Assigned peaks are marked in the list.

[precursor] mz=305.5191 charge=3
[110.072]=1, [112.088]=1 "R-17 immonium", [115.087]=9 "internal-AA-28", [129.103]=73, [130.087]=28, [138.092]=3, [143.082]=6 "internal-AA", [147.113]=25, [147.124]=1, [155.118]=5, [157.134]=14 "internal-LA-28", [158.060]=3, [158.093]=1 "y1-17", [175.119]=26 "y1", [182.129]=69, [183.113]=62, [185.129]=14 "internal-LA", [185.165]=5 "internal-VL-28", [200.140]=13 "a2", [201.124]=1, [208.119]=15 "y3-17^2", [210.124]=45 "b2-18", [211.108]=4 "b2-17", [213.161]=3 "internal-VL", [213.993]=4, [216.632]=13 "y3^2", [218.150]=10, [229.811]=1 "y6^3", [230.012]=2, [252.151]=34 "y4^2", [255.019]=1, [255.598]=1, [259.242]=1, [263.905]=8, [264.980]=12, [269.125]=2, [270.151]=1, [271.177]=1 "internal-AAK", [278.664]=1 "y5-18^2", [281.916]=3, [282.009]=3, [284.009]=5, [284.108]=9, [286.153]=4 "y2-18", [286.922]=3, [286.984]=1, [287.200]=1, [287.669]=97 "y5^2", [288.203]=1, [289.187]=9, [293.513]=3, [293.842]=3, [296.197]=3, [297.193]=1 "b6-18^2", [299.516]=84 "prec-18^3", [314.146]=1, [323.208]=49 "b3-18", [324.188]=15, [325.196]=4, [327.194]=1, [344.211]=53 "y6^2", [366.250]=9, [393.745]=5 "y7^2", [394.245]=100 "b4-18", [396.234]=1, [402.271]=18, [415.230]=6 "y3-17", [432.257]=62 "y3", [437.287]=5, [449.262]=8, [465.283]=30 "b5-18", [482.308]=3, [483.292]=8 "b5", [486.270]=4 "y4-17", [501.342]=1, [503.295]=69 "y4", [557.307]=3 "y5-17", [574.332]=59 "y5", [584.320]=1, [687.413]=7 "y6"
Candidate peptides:
* QVLAAKER | 99%
Modified residues: none; Chemical formula: C39H71N13O12; Theoretical neutral mass: 913.5345 Da; Matched intensity: 67%; Species: Homo sapiens; Measured neutral mass: 913.535 Da

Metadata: Biological source: Homo sapiens. Digested with trypsin. Fragmentation used: HCD.